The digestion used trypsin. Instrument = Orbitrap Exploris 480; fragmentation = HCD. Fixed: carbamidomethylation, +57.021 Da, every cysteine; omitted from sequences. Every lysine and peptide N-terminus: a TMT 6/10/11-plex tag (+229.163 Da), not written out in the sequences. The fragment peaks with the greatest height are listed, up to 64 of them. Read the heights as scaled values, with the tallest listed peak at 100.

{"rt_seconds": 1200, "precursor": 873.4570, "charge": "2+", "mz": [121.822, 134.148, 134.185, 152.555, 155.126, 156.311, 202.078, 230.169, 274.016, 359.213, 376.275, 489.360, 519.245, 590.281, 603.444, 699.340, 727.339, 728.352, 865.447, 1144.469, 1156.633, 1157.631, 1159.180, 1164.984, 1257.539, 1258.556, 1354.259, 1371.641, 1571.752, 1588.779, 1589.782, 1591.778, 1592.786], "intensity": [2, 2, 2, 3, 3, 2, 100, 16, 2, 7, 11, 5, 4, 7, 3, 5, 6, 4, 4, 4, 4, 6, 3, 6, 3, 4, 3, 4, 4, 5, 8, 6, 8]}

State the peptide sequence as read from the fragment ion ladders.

In neutral form, the 2+ precursor at m/z 873.4570 has a mass of 1744.899 Da.

The y series goes from the C-terminus, and its starting value is water plus a proton (19.018):
y1 376.275: +357.257 = K(+229.16)
y2 489.360: +113.085 = L/I
y? 1156.633: +667.273 = an unassigned stretch
Mass difference, last y ion to MH+: 589.27 = an unassigned stretch

b ladder from the N-terminus, baseline proton = 1.007:
b1 359.213: +358.206 = E with the terminal +229.16
b2 519.245: +160.032 = C(+57.02)
b3 590.281: +71.036 = A
b4 727.339: +137.058 = H
b? 1144.469: +417.130 = an unassigned stretch
Subtract the last b ion from the whole peptide (MH+, less water): 583.43 = an unassigned stretch

The complement of y 489.360 lies 113.08 from b 1144.469: L/I

So far the sequence reads ECAH{417.130}LLK, with masses in place of the unread parts. Each L may be isoleucine.

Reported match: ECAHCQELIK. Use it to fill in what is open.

C(cam)QE accounts for the 417.130 gap (calc. 417.132).
Total: 1744.901 Da calculated, 1744.899 Da from the precursor.

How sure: very strong
What each peak is: intact tag at 230.17; b1 at 359.21; y1 at 376.28; y2 at 489.36; b2 at 519.25; b3 at 590.28; a4 at 699.34; b4 at 727.34; b7 at 1144.47; y7 at 1156.63